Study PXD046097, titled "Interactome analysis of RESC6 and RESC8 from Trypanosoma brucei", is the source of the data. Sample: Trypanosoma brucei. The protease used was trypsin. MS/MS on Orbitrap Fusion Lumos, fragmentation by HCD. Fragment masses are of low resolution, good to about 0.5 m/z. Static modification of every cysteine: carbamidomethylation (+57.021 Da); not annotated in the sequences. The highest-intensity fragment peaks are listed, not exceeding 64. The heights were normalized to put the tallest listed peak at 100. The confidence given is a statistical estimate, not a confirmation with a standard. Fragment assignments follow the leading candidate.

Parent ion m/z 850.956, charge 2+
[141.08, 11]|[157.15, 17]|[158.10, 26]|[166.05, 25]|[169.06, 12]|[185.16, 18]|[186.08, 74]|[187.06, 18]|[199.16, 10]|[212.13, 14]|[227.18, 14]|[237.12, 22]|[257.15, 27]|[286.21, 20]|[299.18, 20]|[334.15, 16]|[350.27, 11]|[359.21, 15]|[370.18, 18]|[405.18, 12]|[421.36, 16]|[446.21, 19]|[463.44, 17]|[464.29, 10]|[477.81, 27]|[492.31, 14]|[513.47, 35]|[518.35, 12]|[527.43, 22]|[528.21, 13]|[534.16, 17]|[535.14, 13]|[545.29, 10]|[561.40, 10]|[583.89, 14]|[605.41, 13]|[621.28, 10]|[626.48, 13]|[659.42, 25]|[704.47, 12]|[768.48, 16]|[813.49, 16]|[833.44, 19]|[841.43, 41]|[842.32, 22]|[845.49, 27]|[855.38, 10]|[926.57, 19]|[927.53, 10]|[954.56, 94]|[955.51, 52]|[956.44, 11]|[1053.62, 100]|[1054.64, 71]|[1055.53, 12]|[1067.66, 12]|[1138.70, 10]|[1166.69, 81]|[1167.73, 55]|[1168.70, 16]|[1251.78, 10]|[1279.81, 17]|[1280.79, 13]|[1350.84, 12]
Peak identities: {"y1 +F": 166.05, "y2 +A": 237.12, "b2 +VG": 157.15, "b3 +E": 286.21, "b7": 704.47, "b8 +H": 841.43, "b8^2": 421.36, "b9 +L": 954.56, "b9^2": 477.81, "b10 +V": 1053.62, "b11 +I": 1166.69, "b11^2": 583.89, "b12 +L": 1279.81, "b13 +A": 1350.84, "b15^2 +NA": 768.48, "y5-17": 518.35, "a6": 605.41, "a8": 813.49, "a9": 926.57, "a11": 1138.70, "a4 or y4-17": 405.18, "y12-17 or a12": 1251.78, "b8 13C": 842.32, "b9 13C": 955.51, "b10 13C": 1054.64, "b11 13C": 1167.73, "b12 13C": 1280.79}
Best candidate: VGEFEAAHLVILANAF (0.99)
Modified residues: none; Chemical formula: C80H121N19O22; Matched intensity: 56%; Bonds covered: 11 of 15; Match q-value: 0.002; Protein's organism: Trypanosoma brucei; Peptide ends: one end was not made by the enzyme